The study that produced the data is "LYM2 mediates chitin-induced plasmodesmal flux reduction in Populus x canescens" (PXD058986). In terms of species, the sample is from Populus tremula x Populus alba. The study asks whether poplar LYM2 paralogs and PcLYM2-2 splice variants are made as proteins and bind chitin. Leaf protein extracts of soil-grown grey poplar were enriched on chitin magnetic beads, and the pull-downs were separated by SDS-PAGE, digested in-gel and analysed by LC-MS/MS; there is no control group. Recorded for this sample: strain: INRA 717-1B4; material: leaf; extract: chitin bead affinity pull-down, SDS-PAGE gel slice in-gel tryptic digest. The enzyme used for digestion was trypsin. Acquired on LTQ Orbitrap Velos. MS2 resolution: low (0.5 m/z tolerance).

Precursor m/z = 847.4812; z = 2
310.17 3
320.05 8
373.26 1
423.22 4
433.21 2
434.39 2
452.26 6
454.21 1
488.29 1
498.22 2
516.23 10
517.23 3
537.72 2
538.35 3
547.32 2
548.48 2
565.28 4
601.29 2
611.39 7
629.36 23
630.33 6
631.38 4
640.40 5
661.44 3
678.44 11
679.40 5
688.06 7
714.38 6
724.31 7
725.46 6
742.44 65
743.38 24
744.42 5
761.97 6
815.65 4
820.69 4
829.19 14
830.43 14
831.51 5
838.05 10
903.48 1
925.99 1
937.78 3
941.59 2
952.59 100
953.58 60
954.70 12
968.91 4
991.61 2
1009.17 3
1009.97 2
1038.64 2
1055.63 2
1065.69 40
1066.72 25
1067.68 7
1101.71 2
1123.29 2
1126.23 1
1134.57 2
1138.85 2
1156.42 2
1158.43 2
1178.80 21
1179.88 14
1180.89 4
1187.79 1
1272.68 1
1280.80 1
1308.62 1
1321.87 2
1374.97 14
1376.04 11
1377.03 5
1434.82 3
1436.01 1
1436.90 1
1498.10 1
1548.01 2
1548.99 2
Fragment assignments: y6 (640.40), y9 +PTN (952.59), y10 +I (1065.69), y11 +L (1178.80), y13 +PV (1374.97), y13++ (688.06), b3 +N(+0.98)GM(+15.99) (320.05), b5 +PV (516.23), b6 +L (629.36), b7 +I (742.44), b14 (1434.82), b5-H2O (498.22), b6-H2O (611.39), b7-H2O (724.31), b11-NH3 (1134.57), a6 (601.29), a7 (714.38), b5 isotope (517.23), b6 isotope (630.33), b7 isotope (743.38), y9 isotope (953.58), y10 isotope (1066.72), y11 isotope (1179.88), y13 isotope (1376.04), b14 isotope (1436.01)
Proposed sequence: N(+0.98)GM(+15.99)PVLIPTNPVALIK, 95%
Modified residues: deamidation on N1 and oxidation on M3
Mass error: -0.3 ppm
Share of listed intensity explained: 70%
Order not shown by the fragments: N1-M3, P4-V5, P8-N10, P11-L14, I15-K16